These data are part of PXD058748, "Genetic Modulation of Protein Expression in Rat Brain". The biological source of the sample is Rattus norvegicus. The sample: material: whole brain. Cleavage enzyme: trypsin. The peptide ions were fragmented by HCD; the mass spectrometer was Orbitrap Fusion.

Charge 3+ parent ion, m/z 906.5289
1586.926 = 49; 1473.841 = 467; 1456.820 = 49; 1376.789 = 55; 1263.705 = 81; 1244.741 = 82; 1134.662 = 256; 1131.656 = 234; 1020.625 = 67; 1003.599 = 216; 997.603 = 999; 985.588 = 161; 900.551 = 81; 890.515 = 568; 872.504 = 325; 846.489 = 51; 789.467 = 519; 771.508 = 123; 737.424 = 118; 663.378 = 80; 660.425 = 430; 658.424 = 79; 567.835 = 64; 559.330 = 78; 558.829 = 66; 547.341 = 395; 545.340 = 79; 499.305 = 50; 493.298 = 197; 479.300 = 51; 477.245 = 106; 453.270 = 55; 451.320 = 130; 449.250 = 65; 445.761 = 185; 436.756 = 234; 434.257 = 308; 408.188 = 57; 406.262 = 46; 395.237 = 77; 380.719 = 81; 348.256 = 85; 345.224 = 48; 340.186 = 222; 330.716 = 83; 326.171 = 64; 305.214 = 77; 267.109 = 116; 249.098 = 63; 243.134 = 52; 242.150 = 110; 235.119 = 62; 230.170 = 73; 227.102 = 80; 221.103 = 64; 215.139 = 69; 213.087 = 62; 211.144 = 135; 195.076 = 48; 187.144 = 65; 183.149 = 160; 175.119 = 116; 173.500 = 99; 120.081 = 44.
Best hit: [+304.2071]-EILETIQLPLEHPELLSLGLR
Match probability: 0.99
Other possibilities: none found
Calculated mass: 2716.5700 Da; Error: -1.9 ppm; Cleavages seen: 18 of 20; Species: Rattus norvegicus; Precursor neutral mass: 2716.565 Da; Stretches of unproven order: S17-L18, G19-L20
Fragment assignments:
y1: 175.119
y3: 345.224
y5: 545.340
y6: 658.424
y7: 771.508
y8: 900.551
y9: 997.603
y9++: 499.305
y10: 1134.662
y10++: 567.835
y11: 1263.705
y12: 1376.789
y13: 1473.841
y13++: 737.424
y14: 1586.926
b1: 434.257
b2: 547.341
b3: 660.425
b4: 789.467
b5: 890.515
b6: 1003.599
b7: 1131.656
b8: 1244.741
y10-H2O++: 558.829
y13-NH3: 1456.820
b5-H2O: 872.504
b6-H2O: 985.588
a1: 406.262
int LP-CO: 183.149
int TI-CO: 187.144
int LP: 211.144
int TI: 215.139
int PE: 227.102
int HP: 235.119
int IQ: 242.150
int LE: 243.134
int EH-H2O: 249.098
int EH: 267.109
int PLE: 340.186
int LPLE: 453.270
int PLEH: 477.245
whole tag: 305.214
y10-H2O++ isotope: 559.330